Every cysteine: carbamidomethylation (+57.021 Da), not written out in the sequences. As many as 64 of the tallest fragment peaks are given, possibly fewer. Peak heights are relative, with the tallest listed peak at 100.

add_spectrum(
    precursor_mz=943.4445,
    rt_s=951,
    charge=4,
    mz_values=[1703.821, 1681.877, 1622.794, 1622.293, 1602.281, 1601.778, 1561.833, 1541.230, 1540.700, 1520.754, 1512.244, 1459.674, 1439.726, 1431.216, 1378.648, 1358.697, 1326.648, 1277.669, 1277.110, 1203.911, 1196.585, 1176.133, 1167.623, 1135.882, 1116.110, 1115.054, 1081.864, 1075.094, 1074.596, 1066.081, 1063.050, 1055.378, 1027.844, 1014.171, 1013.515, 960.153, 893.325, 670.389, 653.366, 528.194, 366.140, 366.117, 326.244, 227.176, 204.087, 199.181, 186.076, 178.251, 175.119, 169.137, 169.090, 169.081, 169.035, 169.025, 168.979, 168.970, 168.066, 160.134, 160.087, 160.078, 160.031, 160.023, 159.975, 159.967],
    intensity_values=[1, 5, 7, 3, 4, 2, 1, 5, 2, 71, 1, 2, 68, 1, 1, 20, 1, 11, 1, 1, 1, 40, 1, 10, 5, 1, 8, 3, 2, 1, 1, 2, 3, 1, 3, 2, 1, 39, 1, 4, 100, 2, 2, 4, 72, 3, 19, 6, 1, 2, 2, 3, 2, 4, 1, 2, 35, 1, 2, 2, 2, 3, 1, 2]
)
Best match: IIVPLNNREN(HexNAc4Hex5)ISDPTSPLR, good, 90%
Monoisotopic mass: 3769.7515 Da | Precursor mass error: -0.7 ppm | Share of listed intensity explained: 81% | Backbone bonds with an ion: 4 of 18 | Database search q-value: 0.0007 | From protein: Immunoglobulin J chain (JCHAIN, P01591) | Organism: Homo sapiens | Neutral mass: 3769.749 Da
What each peak is: {"175.119": "y1", "670.389": "y6", "227.176": "b2", "326.244": "b3", "653.366": "y6-NH3", "199.181": "a2", "168.066": "HexNAc-2H2O oxonium", "186.076": "HexNAc-H2O oxonium", "204.087": "HexNAc oxonium", "366.140": "HexHexNAc oxonium", "528.194": "Hex2HexNAc oxonium", "960.153": "Y4+++", "1014.171": "Y5+++", "1074.596": "Y0++", "1176.133": "Y1++", "1277.669": "Y2++", "1358.697": "Y3++", "1439.726": "Y4++", "1520.754": "Y5++", "1075.094": "Y0++ iso1"}

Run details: Sample source (organism): Homo sapiens. Conditions of this sample: material: blood plasma IgG; clinical group: healthy control. Protein cleavage by trypsin. MS instrument: Orbitrap Fusion Lumos | fragmentation: HCD.